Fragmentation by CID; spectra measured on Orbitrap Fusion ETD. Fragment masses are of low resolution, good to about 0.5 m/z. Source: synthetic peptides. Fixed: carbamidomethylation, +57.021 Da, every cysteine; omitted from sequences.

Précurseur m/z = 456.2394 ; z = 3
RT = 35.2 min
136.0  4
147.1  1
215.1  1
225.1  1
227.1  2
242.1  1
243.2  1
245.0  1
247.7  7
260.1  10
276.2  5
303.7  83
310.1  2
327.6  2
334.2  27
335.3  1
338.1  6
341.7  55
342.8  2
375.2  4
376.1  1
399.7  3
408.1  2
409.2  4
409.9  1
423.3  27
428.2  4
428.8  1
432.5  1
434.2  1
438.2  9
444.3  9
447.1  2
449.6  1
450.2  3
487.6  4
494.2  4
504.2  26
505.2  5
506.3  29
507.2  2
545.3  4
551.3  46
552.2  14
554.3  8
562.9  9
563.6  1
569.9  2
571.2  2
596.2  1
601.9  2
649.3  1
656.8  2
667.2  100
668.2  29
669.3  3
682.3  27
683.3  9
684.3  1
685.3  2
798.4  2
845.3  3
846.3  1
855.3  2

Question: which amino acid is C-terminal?
Residue: lysine (K).

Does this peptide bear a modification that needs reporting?
None.

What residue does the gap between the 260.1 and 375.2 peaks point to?
Taking the difference yields 115.1, in agreement with aspartate (D), residue mass 115.0.

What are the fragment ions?
imm(Y) 136.0
y(2) 260.1
b(5)-H2O^2 276.2
y(5)^2 334.2
b(6)-H2O^2 341.7
y(3) 375.2
y(3) isotope 376.1
y(6)^2 399.7
b(7)-H2O^2 423.3
y(7)^2 428.2
b(4)-H2O 494.2
y(4) 504.2
y(4) isotope 505.2
y(8)^2 506.3
b(9)-H2O^2 545.3
b(5)-H2O 551.3
b(5)-H2O isotope 552.2
y(9)^2 562.9
y(5) 667.2
y(5) isotope 668.2
b(6)-H2O 682.3
b(6)-H2O isotope 683.3
b(7)-H2O 845.3
b(7)-H2O isotope 846.3
y(7) 855.3

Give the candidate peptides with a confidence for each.
- ELLRGMYEDLK 99%

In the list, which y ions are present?
y2, y3, y4, y5, y6, y7, y8 and y9.

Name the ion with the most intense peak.
For m/z 667.2, the assignment is y(5): the last 5 residues (YEDLK), charge 1+.